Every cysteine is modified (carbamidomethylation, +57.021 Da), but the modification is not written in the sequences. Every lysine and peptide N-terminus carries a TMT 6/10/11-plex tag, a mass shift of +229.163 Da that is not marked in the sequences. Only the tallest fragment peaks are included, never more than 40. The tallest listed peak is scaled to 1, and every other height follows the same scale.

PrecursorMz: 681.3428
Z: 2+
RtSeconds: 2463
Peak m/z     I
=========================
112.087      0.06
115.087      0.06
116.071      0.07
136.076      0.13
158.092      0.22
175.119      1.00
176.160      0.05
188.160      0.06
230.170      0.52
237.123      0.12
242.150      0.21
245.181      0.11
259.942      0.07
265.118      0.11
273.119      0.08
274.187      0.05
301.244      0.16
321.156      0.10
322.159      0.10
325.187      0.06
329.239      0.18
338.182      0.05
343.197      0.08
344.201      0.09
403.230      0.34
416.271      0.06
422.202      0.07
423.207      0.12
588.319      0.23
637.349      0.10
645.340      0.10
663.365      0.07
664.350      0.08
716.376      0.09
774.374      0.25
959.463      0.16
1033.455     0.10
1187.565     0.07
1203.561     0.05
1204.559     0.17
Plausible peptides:
- VSGDGAQDLDR (prob. 99%)
Monoisotopic mass: 1360.6786 Da
Matched intensity: 63%
Backbone bonds with an ion: 7 of 10
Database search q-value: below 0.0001
Protein: Insulin receptor substrate 2 (Irs2, P81122)
Species: Mus musculus
Stretches of unproven order: G3-D4, Q7-D8, L9-D10
Annotation: immonium R-NH3 (112.087) | y1-NH3 (158.092) | y1 (175.119) | whole tag (230.170) | y2-NH3 (273.119) | a1 (301.244) | b1 (329.239) | y3 (403.230) | b2 (416.271) | b4 (588.319) | b5 (645.340) | b6 (716.376) | y7 (774.374) | b8 (959.463) | y10 (1033.455) | b10 (1187.565)

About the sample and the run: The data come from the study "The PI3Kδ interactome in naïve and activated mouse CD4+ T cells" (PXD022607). In terms of species, the sample is from Mus musculus. Experimental condition: material: CD4+ T cell blasts; extract: streptavidin affinity purification; mixed: p110δ-AviTag vs control pull-down, unstimulated vs TCR-stimulated. Proteolytic enzyme: trypsin. MS/MS on Q Exactive Plus, fragmentation by HCD.